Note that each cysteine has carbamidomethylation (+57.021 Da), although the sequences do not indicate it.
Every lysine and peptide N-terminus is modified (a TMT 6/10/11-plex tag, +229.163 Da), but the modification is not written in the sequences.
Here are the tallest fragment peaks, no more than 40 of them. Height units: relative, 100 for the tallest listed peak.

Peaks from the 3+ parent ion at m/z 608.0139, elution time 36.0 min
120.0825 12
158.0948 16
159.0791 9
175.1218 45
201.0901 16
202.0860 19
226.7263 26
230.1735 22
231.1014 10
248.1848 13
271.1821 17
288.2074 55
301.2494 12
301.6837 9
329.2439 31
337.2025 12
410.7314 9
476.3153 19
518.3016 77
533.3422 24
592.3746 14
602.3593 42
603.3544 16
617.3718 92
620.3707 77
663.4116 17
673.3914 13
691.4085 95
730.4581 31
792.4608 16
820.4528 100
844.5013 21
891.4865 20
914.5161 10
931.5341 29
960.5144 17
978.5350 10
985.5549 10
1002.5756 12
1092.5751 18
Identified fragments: immonium F at 120.0825, y1-NH3 at 158.0948, int(SA) at 159.0791, y1 at 175.1218, int(AE) at 201.0901, int(SN) at 202.0860, whole tag at 230.1735, int(TE) at 231.1014, y2-NH3 at 271.1821, y2 at 288.2074, a1 at 301.2494, b1 at 329.2439, b2 at 476.3153, y4 at 518.3016, b3 at 533.3422, a4 at 592.3746, b4-H2O at 602.3593, b4-H2O+i at 603.3544, y5 at 617.3718, b4 at 620.3707, a5 at 663.4116, b5-H2O at 673.3914, b5 at 691.4085, y6 at 730.4581, a6 at 792.4608, b6 at 820.4528, y7 at 844.5013, b7 at 891.4865, y8-NH3 at 914.5161, y8 at 931.5341, b8-H2O at 960.5144, y9-NH3 at 985.5549, y9 at 1002.5756, b9 at 1092.5751
Suggested sequence: VFGSAEASNLVTELR
Match confidence: 99%
Chemical formula: C77[13C]4H133N20[15N]O26
Calculated monoisotopic mass: 1820.9835 Da
Precursor mass error: +19.9 ppm
Matched intensity: 93%
Cleavages seen: 13 of 14
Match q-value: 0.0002

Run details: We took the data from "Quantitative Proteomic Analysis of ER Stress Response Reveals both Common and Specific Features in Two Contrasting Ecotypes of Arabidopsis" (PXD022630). The sample comes from Arabidopsis thaliana. The study compares the proteome response to endoplasmic reticulum stress, induced by tunicamycin, in seedlings of two Arabidopsis ecotypes (Col and Ler) differing in stress sensitivity, with a bzip28 bzip60 double mutant in the Col background as a further control. Untreated and treated seedlings were analysed in three biological replicates using TMT isobaric labelling, so each run holds a mix of conditions. Sample conditions: material: whole seedlings. Proteins were cut into peptides with trypsin. Measured on Q Exactive (HCD).